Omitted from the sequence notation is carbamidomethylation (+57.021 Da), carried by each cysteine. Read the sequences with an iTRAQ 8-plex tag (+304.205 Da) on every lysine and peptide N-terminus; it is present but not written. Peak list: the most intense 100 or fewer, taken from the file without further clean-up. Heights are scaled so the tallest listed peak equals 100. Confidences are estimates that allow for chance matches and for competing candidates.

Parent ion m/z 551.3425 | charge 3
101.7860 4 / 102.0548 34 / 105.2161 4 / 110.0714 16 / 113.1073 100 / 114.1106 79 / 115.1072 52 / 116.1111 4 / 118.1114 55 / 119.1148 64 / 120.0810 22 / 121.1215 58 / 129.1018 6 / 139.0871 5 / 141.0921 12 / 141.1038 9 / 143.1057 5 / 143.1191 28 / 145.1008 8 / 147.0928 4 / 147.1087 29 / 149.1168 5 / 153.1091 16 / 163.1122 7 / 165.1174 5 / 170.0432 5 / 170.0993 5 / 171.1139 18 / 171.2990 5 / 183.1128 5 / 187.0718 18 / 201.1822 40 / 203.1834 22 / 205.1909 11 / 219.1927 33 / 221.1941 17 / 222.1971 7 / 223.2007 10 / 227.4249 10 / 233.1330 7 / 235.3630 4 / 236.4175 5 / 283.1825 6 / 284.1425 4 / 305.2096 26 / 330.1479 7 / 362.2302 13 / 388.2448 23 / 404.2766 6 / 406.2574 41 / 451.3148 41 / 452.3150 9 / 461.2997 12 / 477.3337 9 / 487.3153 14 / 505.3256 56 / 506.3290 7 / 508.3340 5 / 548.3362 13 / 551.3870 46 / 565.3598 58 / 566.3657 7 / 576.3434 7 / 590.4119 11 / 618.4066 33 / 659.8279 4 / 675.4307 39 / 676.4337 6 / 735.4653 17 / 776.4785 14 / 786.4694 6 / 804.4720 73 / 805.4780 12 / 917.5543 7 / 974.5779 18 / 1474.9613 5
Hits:
1) TVLGELGINK: 99%
Explained intensity: 65%
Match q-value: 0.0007
Explained peaks: 451.3148 y1+; 565.3598 y2+; 283.1825 y2++; 735.4653 y4+; 406.2574 b1+; 505.3256 b2+; 618.4066 b3+; 675.4307 b4+; 804.4720 b5+; 917.5543 b6+; 974.5779 b7+; 548.3362 y2-NH3+; 487.3153 b2-H2O+; 786.4694 b5-H2O+; 477.3337 a2+; 590.4119 a3+; 776.4785 a5+; 187.0718 internal GE; 102.0548 imm. E; 305.2096 whole tag; 113.1073 tag reporter; 114.1106 tag reporter; 115.1072 tag reporter; 116.1111 tag reporter; 118.1114 tag reporter; 119.1148 tag reporter; 121.1215 tag reporter; 452.3150 y1+ 13C; 506.3290 b2+ 13C; 566.3657 y2+ 13C; 676.4337 b4+ 13C; 805.4780 b5+ 13C

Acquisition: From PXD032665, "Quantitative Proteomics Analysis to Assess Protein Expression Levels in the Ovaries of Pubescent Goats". Sample from Capra hircus. Peptides were produced with trypsin as the protease. Run on Q Exactive HF.